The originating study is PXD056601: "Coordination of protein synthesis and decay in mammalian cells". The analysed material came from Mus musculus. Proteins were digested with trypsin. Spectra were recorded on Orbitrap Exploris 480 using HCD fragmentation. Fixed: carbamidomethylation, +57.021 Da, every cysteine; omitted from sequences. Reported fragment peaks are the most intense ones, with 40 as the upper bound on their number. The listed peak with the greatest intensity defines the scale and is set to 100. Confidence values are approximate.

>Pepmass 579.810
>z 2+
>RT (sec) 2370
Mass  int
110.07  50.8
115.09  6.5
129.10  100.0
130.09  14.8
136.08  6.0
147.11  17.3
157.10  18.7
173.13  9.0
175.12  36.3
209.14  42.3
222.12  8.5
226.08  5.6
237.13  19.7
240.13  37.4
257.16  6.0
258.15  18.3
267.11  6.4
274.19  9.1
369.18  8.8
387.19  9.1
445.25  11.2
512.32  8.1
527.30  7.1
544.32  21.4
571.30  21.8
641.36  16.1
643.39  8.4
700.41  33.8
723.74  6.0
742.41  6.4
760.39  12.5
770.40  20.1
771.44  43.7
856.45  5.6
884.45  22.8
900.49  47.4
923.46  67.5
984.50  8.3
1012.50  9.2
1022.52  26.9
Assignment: LREIEENQK
Estimated probability: 99%
PTMs: none
Molecular formula: C48H83N15O18
Calculated mass: 1157.6041 Da
Explained intensity: 33%
Backbone bonds with an ion: 6 of 8
Source protein: Structural maintenance of chromosomes protein 1A (Smc1a, Q9CU62)
Location: 425-433
Precursor neutral mass: 1157.605 Da
Order taken from the database: L1-E3
Marked peaks: y1-H2O = 129.10 | y1-NH3 = 130.09 | y1 = 147.11 | y2-H2O = 257.16 | y2-NH3 = 258.15 | b4 = 512.32 | p-NH3 2+ = 571.30 | b5 = 641.36 | a6 = 742.41 | y6 = 760.39 | b6 = 770.40 | a7 = 856.45 | b7 = 884.45 | b8 = 1012.50